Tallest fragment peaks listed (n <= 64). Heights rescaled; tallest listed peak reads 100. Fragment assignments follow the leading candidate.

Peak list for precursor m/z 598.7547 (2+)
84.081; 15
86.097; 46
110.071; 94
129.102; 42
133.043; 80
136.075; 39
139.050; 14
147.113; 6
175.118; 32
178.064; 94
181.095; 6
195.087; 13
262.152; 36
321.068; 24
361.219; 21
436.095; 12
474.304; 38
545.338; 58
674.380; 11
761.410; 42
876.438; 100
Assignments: y1+ +R 175.118; y2+ +S 262.152; y3+ +V 361.219; y4+ +L 474.304; y5+ +A 545.338; y6+ +E 674.380; y7+ +S 761.410; y8+ +D 876.438; b2+ +C[Carbamidomethyl]C[Carbamidomethyl] 321.068; b3+ +D 436.095; a1+ 133.043; immonium L/I 86.097
Interpretation: C[Carbamidomethyl]C[Carbamidomethyl]DSEALVSR, probability 0.99
Mods: carbamidomethylation on C1 and carbamidomethylation on C2; Calculated monoisotopic mass: 1195.4962 Da; Source protein: Long-chain-fatty-acid-CoA ligase (PP_4063, Q88FM6); Measured neutral mass: 1195.495 Da

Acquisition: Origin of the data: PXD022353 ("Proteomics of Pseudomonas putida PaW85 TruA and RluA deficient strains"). Species of origin: Pseudomonas putida KT2440. The sample: strain: PaW85 (KT2440 isogenic); material: whole cells; genotype: rluA deletion; medium: M9 glucose + casamino acids; time: mid-log phase. Proteolysis was carried out with trypsin. The experiment used LTQ Orbitrap XL as its mass spectrometer.